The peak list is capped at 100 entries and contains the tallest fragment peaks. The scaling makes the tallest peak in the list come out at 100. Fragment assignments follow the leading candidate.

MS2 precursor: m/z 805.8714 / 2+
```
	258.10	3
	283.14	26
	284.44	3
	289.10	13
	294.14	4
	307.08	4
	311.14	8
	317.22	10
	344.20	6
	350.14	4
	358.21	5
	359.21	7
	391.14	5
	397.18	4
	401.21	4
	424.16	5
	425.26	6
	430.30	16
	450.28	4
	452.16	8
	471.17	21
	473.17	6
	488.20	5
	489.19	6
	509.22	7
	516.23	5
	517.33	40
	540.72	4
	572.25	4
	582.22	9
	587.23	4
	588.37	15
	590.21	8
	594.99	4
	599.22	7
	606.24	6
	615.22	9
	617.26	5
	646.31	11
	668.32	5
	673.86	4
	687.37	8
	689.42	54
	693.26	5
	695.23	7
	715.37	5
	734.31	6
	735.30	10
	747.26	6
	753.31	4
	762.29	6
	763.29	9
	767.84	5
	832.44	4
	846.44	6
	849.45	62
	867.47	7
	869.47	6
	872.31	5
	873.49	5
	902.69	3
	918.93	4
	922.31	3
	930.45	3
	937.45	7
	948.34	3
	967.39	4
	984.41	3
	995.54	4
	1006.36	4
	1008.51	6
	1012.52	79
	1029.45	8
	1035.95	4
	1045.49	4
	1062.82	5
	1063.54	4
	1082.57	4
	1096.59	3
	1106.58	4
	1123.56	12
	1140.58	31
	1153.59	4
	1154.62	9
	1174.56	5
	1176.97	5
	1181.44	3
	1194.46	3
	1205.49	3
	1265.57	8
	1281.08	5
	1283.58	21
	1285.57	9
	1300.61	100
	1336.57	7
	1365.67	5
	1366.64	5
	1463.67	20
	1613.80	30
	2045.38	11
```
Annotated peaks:
283.14 a2
289.10 internal C(cam)Q
311.14 b2
317.22 y3
430.30 y4
452.16 internal YC(cam)Q
471.17 b3
517.33 y5
588.37 y6
599.22 b4
615.22 internal YC(cam)QY
689.42 y7
762.29 b5
849.45 y8
1006.36 b7-NH3
1012.52 y9
1123.56 y10-NH3
1140.58 y10
1181.44 b9
1283.58 y11-NH3
1300.61 y11
1463.67 y12
Best match: FYC(cam)QYC(cam)TASLLGK
Est. probability: 99%
Formula: C72H107N17O21S2
Theoretical neutral mass: 1609.7269 Da
Matched intensity: 56%
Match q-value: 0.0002
Observed mass: 1609.728 Da
Specificity: one end was not made by the enzyme
Order taken from the database: L11-K13

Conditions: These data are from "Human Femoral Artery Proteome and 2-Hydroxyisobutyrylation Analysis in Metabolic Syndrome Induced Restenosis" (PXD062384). Species sampled: Homo sapiens. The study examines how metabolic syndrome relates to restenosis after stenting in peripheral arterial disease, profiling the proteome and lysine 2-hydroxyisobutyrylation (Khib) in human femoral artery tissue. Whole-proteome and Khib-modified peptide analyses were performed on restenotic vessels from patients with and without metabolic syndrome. The digestion used trypsin. Instrument: timsTOF Pro. Processing: isotope clusters collapsed and converted to charge 1; other peaks left as measured.